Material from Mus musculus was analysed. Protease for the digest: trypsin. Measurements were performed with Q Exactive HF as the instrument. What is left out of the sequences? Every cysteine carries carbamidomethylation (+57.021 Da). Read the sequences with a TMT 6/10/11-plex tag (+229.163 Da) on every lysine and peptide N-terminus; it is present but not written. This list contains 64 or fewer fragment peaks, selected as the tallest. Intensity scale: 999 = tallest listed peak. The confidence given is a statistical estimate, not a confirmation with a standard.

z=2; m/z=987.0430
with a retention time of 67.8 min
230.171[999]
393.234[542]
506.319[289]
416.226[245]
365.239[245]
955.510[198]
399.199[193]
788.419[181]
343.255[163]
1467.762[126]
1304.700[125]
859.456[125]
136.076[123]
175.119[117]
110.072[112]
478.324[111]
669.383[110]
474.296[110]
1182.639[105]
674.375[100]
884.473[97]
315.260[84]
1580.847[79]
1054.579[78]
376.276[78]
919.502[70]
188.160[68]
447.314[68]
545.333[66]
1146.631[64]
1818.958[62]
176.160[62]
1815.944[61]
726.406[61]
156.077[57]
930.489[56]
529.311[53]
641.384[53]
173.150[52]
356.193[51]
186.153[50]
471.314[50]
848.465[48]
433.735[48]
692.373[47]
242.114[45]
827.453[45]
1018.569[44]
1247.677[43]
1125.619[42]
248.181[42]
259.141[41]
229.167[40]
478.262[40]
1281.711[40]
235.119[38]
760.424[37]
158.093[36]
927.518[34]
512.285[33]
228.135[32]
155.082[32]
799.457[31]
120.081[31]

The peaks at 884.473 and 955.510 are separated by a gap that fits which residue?
Gap: 71.037 | Match: alanine (A) | Residue mass: 71.037

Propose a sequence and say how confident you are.
YLYGTGAVAGVYLPGSR 99%

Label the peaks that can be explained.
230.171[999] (cleaved tag)
393.234[542] (b1)
506.319[289] (b2)
416.226[245] (y4)
365.239[245] (a1)
955.510[198] (b7)
399.199[193] (y4-NH3)
788.419[181] (unknown)
343.255[163] (unknown)
1467.762[126] (y15)
1304.700[125] (y14)
859.456[125] (unknown)
136.076[123] (imm Y)
175.119[117] (y1)
110.072[112] (unknown)
478.324[111] (a2)
669.383[110] (b3)
474.296[110] (unknown)
1182.639[105] (b10)
674.375[100] (unknown)
884.473[97] (b6)
315.260[84] (unknown)
1580.847[79] (y16)
1054.579[78] (b8)
376.276[78] (unknown)
919.502[70] (y9)
188.160[68] (unknown)
447.314[68] (unknown)
545.333[66] (unknown)
1146.631[64] (y12)
1818.958[62] (unknown)
176.160[62] (unknown)
1815.944[61] (unknown)
726.406[61] (b4)
156.077[57] (unknown)
930.489[56] (unknown)
529.311[53] (y5)
641.384[53] (a3)
173.150[52] (unknown)
356.193[51] (unknown)
186.153[50] (unknown)
471.314[50] (unknown)
848.465[48] (y8)
433.735[48] (unknown)
692.373[47] (y6)
242.114[45] (int. PGS)
827.453[45] (b5)
1018.569[44] (y10)
1247.677[43] (y13)
1125.619[42] (b9)
248.181[42] (unknown)
259.141[41] (unknown)
229.167[40] (unknown)
478.262[40] (unknown)
1281.711[40] (b11)
235.119[38] (unknown)
760.424[37] (unknown)
158.093[36] (y1-NH3)
927.518[34] (a7)
512.285[33] (y5-NH3)
228.135[32] (int. GAV)
155.082[32] (int. PG)
799.457[31] (a5)
120.081[31] (unknown)

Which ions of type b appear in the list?
b1, b2, b3, b4, b5, b6, b7, b8, b9, b10 and b11.

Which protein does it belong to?
Plectin (Plec, Q9QXS1), residues 3829 to 3845.

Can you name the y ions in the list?
y1, y4, y5, y6, y8, y9, y10, y12, y13, y14, y15 and y16.